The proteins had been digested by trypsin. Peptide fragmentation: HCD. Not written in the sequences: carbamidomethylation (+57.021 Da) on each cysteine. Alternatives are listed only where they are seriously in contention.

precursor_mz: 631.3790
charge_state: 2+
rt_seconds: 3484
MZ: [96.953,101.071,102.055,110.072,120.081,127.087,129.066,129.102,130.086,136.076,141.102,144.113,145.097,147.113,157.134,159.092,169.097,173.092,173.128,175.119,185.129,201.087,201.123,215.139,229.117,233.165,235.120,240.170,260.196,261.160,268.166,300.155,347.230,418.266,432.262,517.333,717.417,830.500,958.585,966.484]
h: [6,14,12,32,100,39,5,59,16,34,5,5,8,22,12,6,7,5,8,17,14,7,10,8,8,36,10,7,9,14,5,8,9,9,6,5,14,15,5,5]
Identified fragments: {"y1": 147.113, "y2": 260.196, "y3": 347.230, "y4": 418.266, "y5": 517.333, "y7": 717.417, "y8": 830.500, "b2": 261.160, "b3": 432.262, "y1-H2O": 129.102, "y1-NH3": 130.086, "a2": 233.165, "int(LA-CO)": 157.134, "int(AE-CO)": 173.092, "int(SL-CO)": 173.128, "int(LA)": 185.129, "int(AE)": 201.087, "int(SL)": 201.123, "int(EV)": 229.117, "int(AEV)": 300.155, "imm. E": 102.055, "imm. F": 120.081}
Candidates:
#1 LFK(+43.01)LAEVASLK (fairly high, 85%)
PTMs: carbamylation on K3
Calculated mass: 1260.7442 Da
Precursor error: -0.6 ppm
Share of listed intensity explained: 65%
Cleavages seen: 8 of 10
Observed mass: 1260.743 Da
Order not shown by the fragments: L1-F2, A5-E6